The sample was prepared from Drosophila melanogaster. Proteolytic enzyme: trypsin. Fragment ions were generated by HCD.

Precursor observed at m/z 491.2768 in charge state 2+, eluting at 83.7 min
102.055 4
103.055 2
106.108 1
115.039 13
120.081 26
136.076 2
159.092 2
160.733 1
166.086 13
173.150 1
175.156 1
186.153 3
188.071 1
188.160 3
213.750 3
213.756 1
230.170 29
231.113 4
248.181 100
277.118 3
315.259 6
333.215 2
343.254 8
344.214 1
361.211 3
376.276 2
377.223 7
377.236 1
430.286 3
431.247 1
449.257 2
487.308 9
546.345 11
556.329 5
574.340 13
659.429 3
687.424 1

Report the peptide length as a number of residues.
Number of residues: 7.

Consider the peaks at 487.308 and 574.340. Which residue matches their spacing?
The residue matching the gap of 87.032 is serine (S), residue mass 87.032.

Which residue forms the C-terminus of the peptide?
Phenylalanine, written F.

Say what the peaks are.
230.170 = cleaved tag, 120.081 = imm F, 574.340 = b4, 166.086 = y1, 546.345 = a4, 487.308 = b3, 343.254 = b1, 315.259 = a1, 556.329 = b4-H2O, 102.055 = imm E, 659.429 = a5, 277.118 = y2-H2O, 430.286 = b2, 687.424 = b5

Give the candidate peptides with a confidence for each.
(tmt)-ISGSLEF
Certainty: 99%